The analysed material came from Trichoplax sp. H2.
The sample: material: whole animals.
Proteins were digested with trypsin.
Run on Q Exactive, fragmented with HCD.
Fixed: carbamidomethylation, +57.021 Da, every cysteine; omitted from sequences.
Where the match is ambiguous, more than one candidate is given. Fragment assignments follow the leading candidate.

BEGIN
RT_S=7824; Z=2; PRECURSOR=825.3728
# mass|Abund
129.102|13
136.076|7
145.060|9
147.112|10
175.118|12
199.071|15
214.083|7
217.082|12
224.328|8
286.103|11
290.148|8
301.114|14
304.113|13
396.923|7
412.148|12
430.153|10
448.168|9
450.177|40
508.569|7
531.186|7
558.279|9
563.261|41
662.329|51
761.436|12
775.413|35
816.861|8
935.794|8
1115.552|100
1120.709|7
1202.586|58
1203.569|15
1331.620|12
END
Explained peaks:
y1 +R: 175.118
y2 +D: 290.148
y3 +C: 450.177
y4 +L: 563.261
y5 +V: 662.329
y6 +I: 775.413
y9 +PNE: 1115.552
y9++: 558.279
y10 +S: 1202.586
y11 +E: 1331.620
b2 +SG: 145.060
b5 +SSE: 448.168
b3-H2O: 214.083
b4-H2O: 301.114
b5-H2O: 430.153
p-NH3++: 816.861
SE-H2O internal: 199.071
SE internal: 217.082
SSE-H2O internal: 286.103
SSE internal: 304.113
Candidates, best first:
1. SGSSESPNEIVLCDR (99%)
Monoisotopic mass: 1648.7363 Da
Mass error: -3.2 ppm
Intensity explained: 81%
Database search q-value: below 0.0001
Precursor neutral mass: 1648.731 Da
Order not shown by the fragments: S1-G2, P7-E9